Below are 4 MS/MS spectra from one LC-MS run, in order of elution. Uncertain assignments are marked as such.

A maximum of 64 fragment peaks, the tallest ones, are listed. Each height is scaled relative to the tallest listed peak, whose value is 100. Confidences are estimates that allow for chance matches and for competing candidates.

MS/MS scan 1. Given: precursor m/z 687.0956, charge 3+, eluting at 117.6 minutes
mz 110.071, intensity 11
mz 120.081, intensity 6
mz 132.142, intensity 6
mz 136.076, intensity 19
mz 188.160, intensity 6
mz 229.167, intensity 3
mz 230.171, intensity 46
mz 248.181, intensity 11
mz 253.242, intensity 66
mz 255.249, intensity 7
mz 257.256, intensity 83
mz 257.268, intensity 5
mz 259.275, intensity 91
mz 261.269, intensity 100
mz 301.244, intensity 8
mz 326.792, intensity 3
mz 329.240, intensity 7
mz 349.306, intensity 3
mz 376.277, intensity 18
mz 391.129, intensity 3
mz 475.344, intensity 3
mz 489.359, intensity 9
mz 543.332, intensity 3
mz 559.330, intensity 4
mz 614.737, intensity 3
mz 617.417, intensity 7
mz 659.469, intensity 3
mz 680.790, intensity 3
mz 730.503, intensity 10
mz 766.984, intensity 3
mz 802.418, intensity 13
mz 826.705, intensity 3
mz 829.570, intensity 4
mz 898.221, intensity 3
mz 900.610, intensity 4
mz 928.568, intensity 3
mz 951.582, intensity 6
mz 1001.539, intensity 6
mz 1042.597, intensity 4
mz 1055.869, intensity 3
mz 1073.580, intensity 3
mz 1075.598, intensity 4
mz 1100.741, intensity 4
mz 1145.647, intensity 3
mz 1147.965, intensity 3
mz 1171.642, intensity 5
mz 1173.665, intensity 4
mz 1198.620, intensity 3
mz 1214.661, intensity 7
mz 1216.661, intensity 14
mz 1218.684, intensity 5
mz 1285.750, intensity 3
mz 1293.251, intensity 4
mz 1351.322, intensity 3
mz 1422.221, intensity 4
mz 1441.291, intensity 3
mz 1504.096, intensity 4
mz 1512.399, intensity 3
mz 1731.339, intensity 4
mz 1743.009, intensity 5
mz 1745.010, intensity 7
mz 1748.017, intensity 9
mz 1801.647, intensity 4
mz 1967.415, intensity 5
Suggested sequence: [+229.1629]-VTEQDK[+229.1629]AVLQLK[+229.1629] (90%)
Precursor error: -0.4 ppm | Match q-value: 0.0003 | Observed mass: 2058.265 Da | Order not fixed by the main ion series: T2-E3, Q4-D5
Identified fragments:
mz 110.071, intensity 11, assignment ?
mz 120.081, intensity 6, assignment ?
mz 132.142, intensity 6, assignment ?
mz 136.076, intensity 19, assignment ?
mz 188.160, intensity 6, assignment ?
mz 229.167, intensity 3, assignment ?
mz 230.171, intensity 46, assignment cleaved tag
mz 248.181, intensity 11, assignment ?
mz 253.242, intensity 66, assignment ?
mz 255.249, intensity 7, assignment ?
mz 257.256, intensity 83, assignment ?
mz 257.268, intensity 5, assignment ?
mz 259.275, intensity 91, assignment ?
mz 261.269, intensity 100, assignment ?
mz 301.244, intensity 8, assignment a1
mz 326.792, intensity 3, assignment ?
mz 329.240, intensity 7, assignment b1
mz 349.306, intensity 3, assignment ?
mz 376.277, intensity 18, assignment y1
mz 391.129, intensity 3, assignment ?
mz 475.344, intensity 3, assignment ?
mz 489.359, intensity 9, assignment y2
mz 543.332, intensity 3, assignment ?
mz 559.330, intensity 4, assignment b3
mz 614.737, intensity 3, assignment ?
mz 617.417, intensity 7, assignment y3
mz 659.469, intensity 3, assignment ?
mz 680.790, intensity 3, assignment ?
mz 730.503, intensity 10, assignment y4
mz 766.984, intensity 3, assignment ?
mz 802.418, intensity 13, assignment b5
mz 826.705, intensity 3, assignment ?
mz 829.570, intensity 4, assignment y5
mz 898.221, intensity 3, assignment ?
mz 900.610, intensity 4, assignment y6
mz 928.568, intensity 3, assignment ?
mz 951.582, intensity 6, assignment ?
mz 1001.539, intensity 6, assignment ?
mz 1042.597, intensity 4, assignment ?
mz 1055.869, intensity 3, assignment ?
mz 1073.580, intensity 3, assignment ?
mz 1075.598, intensity 4, assignment ?
mz 1100.741, intensity 4, assignment ?
mz 1145.647, intensity 3, assignment ?
mz 1147.965, intensity 3, assignment ?
mz 1171.642, intensity 5, assignment ?
mz 1173.665, intensity 4, assignment ?
mz 1198.620, intensity 3, assignment ?
mz 1214.661, intensity 7, assignment ?
mz 1216.661, intensity 14, assignment ?
mz 1218.684, intensity 5, assignment ?
mz 1285.750, intensity 3, assignment ?
mz 1293.251, intensity 4, assignment ?
mz 1351.322, intensity 3, assignment ?
mz 1422.221, intensity 4, assignment ?
mz 1441.291, intensity 3, assignment ?
mz 1504.096, intensity 4, assignment ?
mz 1512.399, intensity 3, assignment ?
mz 1731.339, intensity 4, assignment ?
mz 1743.009, intensity 5, assignment ?
mz 1745.010, intensity 7, assignment ?
mz 1748.017, intensity 9, assignment ?
mz 1801.647, intensity 4, assignment ?
mz 1967.415, intensity 5, assignment ?

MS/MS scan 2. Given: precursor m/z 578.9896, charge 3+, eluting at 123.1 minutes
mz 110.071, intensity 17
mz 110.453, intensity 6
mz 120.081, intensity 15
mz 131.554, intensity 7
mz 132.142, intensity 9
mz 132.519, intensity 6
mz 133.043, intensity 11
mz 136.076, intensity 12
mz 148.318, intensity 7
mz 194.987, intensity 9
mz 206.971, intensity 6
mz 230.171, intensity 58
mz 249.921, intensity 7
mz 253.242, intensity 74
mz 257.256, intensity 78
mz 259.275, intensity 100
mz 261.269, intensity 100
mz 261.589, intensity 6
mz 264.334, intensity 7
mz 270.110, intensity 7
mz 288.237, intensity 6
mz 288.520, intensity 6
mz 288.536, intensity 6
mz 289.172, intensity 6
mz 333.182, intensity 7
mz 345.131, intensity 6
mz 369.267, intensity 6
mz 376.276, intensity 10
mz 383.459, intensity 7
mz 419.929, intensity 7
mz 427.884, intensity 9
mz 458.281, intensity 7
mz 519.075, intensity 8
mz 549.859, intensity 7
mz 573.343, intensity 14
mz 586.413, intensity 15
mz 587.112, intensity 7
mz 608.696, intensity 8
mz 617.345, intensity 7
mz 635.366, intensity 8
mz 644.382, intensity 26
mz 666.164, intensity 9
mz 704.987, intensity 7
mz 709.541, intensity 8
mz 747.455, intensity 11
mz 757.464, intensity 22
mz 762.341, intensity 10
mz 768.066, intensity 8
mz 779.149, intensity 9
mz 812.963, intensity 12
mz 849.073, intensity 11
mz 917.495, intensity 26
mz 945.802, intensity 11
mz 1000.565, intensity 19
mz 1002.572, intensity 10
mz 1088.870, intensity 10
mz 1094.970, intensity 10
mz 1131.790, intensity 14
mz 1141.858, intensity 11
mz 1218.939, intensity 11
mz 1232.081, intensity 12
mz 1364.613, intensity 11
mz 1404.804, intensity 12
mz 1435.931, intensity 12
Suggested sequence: [+229.1629]-EITALC[+57.0215]PPTM[+15.9949]K[+229.1629] (90%)
Precursor error: +0.5 ppm | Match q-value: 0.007 | Observed mass: 1733.947 Da | Order not fixed by the main ion series: E1-T3, P7-M10
Identified fragments:
mz 110.071, intensity 17, assignment ?
mz 110.453, intensity 6, assignment ?
mz 120.081, intensity 15, assignment ?
mz 131.554, intensity 7, assignment ?
mz 132.142, intensity 9, assignment ?
mz 132.519, intensity 6, assignment ?
mz 133.043, intensity 11, assignment C(cam) immonium
mz 136.076, intensity 12, assignment ?
mz 148.318, intensity 7, assignment ?
mz 194.987, intensity 9, assignment ?
mz 206.971, intensity 6, assignment ?
mz 230.171, intensity 58, assignment cleaved tag
mz 249.921, intensity 7, assignment ?
mz 253.242, intensity 74, assignment ?
mz 257.256, intensity 78, assignment ?
mz 259.275, intensity 100, assignment ?
mz 261.269, intensity 100, assignment ?
mz 261.589, intensity 6, assignment ?
mz 264.334, intensity 7, assignment ?
mz 270.110, intensity 7, assignment ?
mz 288.237, intensity 6, assignment ?
mz 288.520, intensity 6, assignment ?
mz 288.536, intensity 6, assignment ?
mz 289.172, intensity 6, assignment ?
mz 333.182, intensity 7, assignment ?
mz 345.131, intensity 6, assignment ?
mz 369.267, intensity 6, assignment ?
mz 376.276, intensity 10, assignment y1
mz 383.459, intensity 7, assignment ?
mz 419.929, intensity 7, assignment ?
mz 427.884, intensity 9, assignment ?
mz 458.281, intensity 7, assignment ?
mz 519.075, intensity 8, assignment ?
mz 549.859, intensity 7, assignment ?
mz 573.343, intensity 14, assignment b3
mz 586.413, intensity 15, assignment ?
mz 587.112, intensity 7, assignment ?
mz 608.696, intensity 8, assignment ?
mz 617.345, intensity 7, assignment ?
mz 635.366, intensity 8, assignment ?
mz 644.382, intensity 26, assignment b4
mz 666.164, intensity 9, assignment ?
mz 704.987, intensity 7, assignment ?
mz 709.541, intensity 8, assignment ?
mz 747.455, intensity 11, assignment ?
mz 757.464, intensity 22, assignment b5
mz 762.341, intensity 10, assignment ?
mz 768.066, intensity 8, assignment ?
mz 779.149, intensity 9, assignment ?
mz 812.963, intensity 12, assignment ?
mz 849.073, intensity 11, assignment ?
mz 917.495, intensity 26, assignment b6
mz 945.802, intensity 11, assignment ?
mz 1000.565, intensity 19, assignment ?
mz 1002.572, intensity 10, assignment ?
mz 1088.870, intensity 10, assignment ?
mz 1094.970, intensity 10, assignment ?
mz 1131.790, intensity 14, assignment ?
mz 1141.858, intensity 11, assignment ?
mz 1218.939, intensity 11, assignment ?
mz 1232.081, intensity 12, assignment ?
mz 1364.613, intensity 11, assignment ?
mz 1404.804, intensity 12, assignment ?
mz 1435.931, intensity 12, assignment ?

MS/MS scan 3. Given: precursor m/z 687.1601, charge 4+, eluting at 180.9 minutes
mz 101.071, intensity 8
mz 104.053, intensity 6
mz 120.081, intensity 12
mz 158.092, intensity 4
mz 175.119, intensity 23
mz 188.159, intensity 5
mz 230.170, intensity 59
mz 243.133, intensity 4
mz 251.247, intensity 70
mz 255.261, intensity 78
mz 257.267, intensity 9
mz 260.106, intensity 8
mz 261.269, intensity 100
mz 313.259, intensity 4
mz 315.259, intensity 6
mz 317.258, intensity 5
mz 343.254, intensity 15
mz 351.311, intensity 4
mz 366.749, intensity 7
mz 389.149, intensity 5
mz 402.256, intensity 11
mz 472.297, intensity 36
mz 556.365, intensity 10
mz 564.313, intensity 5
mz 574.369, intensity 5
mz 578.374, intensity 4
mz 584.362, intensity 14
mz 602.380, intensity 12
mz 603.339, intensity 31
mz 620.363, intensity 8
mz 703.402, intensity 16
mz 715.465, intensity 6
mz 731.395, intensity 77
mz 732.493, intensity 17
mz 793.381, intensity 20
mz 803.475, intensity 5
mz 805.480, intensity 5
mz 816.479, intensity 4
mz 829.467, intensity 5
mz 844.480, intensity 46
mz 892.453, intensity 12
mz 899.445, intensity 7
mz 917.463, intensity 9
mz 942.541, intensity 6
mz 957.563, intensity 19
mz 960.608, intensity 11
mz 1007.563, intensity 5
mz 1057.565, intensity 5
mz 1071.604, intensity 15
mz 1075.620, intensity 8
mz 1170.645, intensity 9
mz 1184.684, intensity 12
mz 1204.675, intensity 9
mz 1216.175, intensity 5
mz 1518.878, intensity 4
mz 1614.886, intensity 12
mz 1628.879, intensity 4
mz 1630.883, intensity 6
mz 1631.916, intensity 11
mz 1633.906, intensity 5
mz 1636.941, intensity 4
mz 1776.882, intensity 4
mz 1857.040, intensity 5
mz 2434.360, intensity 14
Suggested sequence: [+229.1629]-LEMQIINLK[+229.1629]EDLDLSK[+229.1629]R (99%)
Precursor error: +1.2 ppm | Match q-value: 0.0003 | Observed mass: 2744.611 Da | Order not fixed by the main ion series: L12-D13, L14-K16
Identified fragments:
mz 101.071, intensity 8, assignment Q immonium
mz 104.053, intensity 6, assignment M immonium
mz 120.081, intensity 12, assignment ?
mz 158.092, intensity 4, assignment y1-NH3
mz 175.119, intensity 23, assignment y1
mz 188.159, intensity 5, assignment ?
mz 230.170, intensity 59, assignment cleaved tag
mz 243.133, intensity 4, assignment ?
mz 251.247, intensity 70, assignment ?
mz 255.261, intensity 78, assignment ?
mz 257.267, intensity 9, assignment ?
mz 260.106, intensity 8, assignment ?
mz 261.269, intensity 100, assignment ?
mz 313.259, intensity 4, assignment ?
mz 315.259, intensity 6, assignment a1
mz 317.258, intensity 5, assignment ?
mz 343.254, intensity 15, assignment b1
mz 351.311, intensity 4, assignment ?
mz 366.749, intensity 7, assignment y4++
mz 389.149, intensity 5, assignment internal-EMQ
mz 402.256, intensity 11, assignment ?
mz 472.297, intensity 36, assignment b2
mz 556.365, intensity 10, assignment ?
mz 564.313, intensity 5, assignment ?
mz 574.369, intensity 5, assignment ?
mz 578.374, intensity 4, assignment ?
mz 584.362, intensity 14, assignment ?
mz 602.380, intensity 12, assignment y3-NH3
mz 603.339, intensity 31, assignment b3
mz 620.363, intensity 8, assignment ?
mz 703.402, intensity 16, assignment a4
mz 715.465, intensity 6, assignment y4-NH3
mz 731.395, intensity 77, assignment b4
mz 732.493, intensity 17, assignment y4
mz 793.381, intensity 20, assignment ?
mz 803.475, intensity 5, assignment ?
mz 805.480, intensity 5, assignment ?
mz 816.479, intensity 4, assignment a5
mz 829.467, intensity 5, assignment ?
mz 844.480, intensity 46, assignment b5
mz 892.453, intensity 12, assignment ?
mz 899.445, intensity 7, assignment ?
mz 917.463, intensity 9, assignment ?
mz 942.541, intensity 6, assignment ?
mz 957.563, intensity 19, assignment b6
mz 960.608, intensity 11, assignment y6
mz 1007.563, intensity 5, assignment b13++
mz 1057.565, intensity 5, assignment ?
mz 1071.604, intensity 15, assignment b7
mz 1075.620, intensity 8, assignment y7
mz 1170.645, intensity 9, assignment ?
mz 1184.684, intensity 12, assignment b8
mz 1204.675, intensity 9, assignment y8
mz 1216.175, intensity 5, assignment ?
mz 1518.878, intensity 4, assignment ?
mz 1614.886, intensity 12, assignment ?
mz 1628.879, intensity 4, assignment ?
mz 1630.883, intensity 6, assignment ?
mz 1631.916, intensity 11, assignment ?
mz 1633.906, intensity 5, assignment ?
mz 1636.941, intensity 4, assignment ?
mz 1776.882, intensity 4, assignment ?
mz 1857.040, intensity 5, assignment ?
mz 2434.360, intensity 14, assignment ?

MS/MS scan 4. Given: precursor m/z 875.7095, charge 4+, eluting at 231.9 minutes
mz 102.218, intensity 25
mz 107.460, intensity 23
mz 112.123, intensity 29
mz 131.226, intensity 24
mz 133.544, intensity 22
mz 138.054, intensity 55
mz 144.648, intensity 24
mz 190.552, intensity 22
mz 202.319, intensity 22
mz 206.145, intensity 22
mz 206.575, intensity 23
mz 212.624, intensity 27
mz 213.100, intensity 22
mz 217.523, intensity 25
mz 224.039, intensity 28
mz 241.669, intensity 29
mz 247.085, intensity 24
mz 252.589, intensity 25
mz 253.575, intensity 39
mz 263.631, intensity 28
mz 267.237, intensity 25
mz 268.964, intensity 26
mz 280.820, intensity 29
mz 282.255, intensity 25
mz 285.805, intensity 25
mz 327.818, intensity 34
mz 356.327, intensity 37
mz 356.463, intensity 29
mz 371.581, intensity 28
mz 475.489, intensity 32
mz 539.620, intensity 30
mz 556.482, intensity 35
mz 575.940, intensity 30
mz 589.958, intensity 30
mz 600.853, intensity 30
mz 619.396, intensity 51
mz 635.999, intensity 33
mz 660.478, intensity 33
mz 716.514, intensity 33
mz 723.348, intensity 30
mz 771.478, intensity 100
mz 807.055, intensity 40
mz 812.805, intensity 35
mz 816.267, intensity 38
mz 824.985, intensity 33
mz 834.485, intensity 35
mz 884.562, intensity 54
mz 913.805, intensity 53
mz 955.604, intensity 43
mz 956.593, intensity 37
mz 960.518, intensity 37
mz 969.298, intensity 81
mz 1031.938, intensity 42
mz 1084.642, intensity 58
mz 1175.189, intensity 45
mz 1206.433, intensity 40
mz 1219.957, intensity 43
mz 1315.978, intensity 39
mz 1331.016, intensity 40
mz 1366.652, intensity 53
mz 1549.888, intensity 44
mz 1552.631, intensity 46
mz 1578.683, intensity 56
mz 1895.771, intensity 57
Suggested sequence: [+229.1629]-LDSLLLAEQINNYC[+57.0215]QQIGEFSSQSVGK[+229.1629] (60%); alternatively something unlisted (40%)
Observed mass: 3498.809 Da
Identified fragments:
mz 102.218, intensity 25, assignment ?
mz 107.460, intensity 23, assignment ?
mz 112.123, intensity 29, assignment ?
mz 131.226, intensity 24, assignment ?
mz 133.544, intensity 22, assignment ?
mz 138.054, intensity 55, assignment ?
mz 144.648, intensity 24, assignment ?
mz 190.552, intensity 22, assignment ?
mz 202.319, intensity 22, assignment ?
mz 206.145, intensity 22, assignment ?
mz 206.575, intensity 23, assignment ?
mz 212.624, intensity 27, assignment ?
mz 213.100, intensity 22, assignment ?
mz 217.523, intensity 25, assignment ?
mz 224.039, intensity 28, assignment ?
mz 241.669, intensity 29, assignment ?
mz 247.085, intensity 24, assignment ?
mz 252.589, intensity 25, assignment ?
mz 253.575, intensity 39, assignment ?
mz 263.631, intensity 28, assignment ?
mz 267.237, intensity 25, assignment ?
mz 268.964, intensity 26, assignment ?
mz 280.820, intensity 29, assignment ?
mz 282.255, intensity 25, assignment ?
mz 285.805, intensity 25, assignment ?
mz 327.818, intensity 34, assignment ?
mz 356.327, intensity 37, assignment ?
mz 356.463, intensity 29, assignment ?
mz 371.581, intensity 28, assignment ?
mz 475.489, intensity 32, assignment ?
mz 539.620, intensity 30, assignment ?
mz 556.482, intensity 35, assignment ?
mz 575.940, intensity 30, assignment ?
mz 589.958, intensity 30, assignment ?
mz 600.853, intensity 30, assignment ?
mz 619.396, intensity 51, assignment y4
mz 635.999, intensity 33, assignment ?
mz 660.478, intensity 33, assignment ?
mz 716.514, intensity 33, assignment ?
mz 723.348, intensity 30, assignment ?
mz 771.478, intensity 100, assignment b5
mz 807.055, intensity 40, assignment ?
mz 812.805, intensity 35, assignment ?
mz 816.267, intensity 38, assignment ?
mz 824.985, intensity 33, assignment ?
mz 834.485, intensity 35, assignment y6
mz 884.562, intensity 54, assignment b6
mz 913.805, intensity 53, assignment ?
mz 955.604, intensity 43, assignment b7
mz 956.593, intensity 37, assignment ?
mz 960.518, intensity 37, assignment ?
mz 969.298, intensity 81, assignment ?
mz 1031.938, intensity 42, assignment ?
mz 1084.642, intensity 58, assignment b8
mz 1175.189, intensity 45, assignment ?
mz 1206.433, intensity 40, assignment ?
mz 1219.957, intensity 43, assignment ?
mz 1315.978, intensity 39, assignment ?
mz 1331.016, intensity 40, assignment ?
mz 1366.652, intensity 53, assignment ?
mz 1549.888, intensity 44, assignment ?
mz 1552.631, intensity 46, assignment ?
mz 1578.683, intensity 56, assignment ?
mz 1895.771, intensity 57, assignment ?

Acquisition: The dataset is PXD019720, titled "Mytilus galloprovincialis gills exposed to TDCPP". The analysed material came from Mytilus galloprovincialis. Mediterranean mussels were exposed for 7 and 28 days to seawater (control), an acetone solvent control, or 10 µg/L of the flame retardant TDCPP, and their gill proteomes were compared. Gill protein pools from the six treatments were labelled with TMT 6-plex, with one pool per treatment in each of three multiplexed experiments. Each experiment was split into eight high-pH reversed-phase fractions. Cleavage enzyme: trypsin. Spectra from LTQ Orbitrap Elite.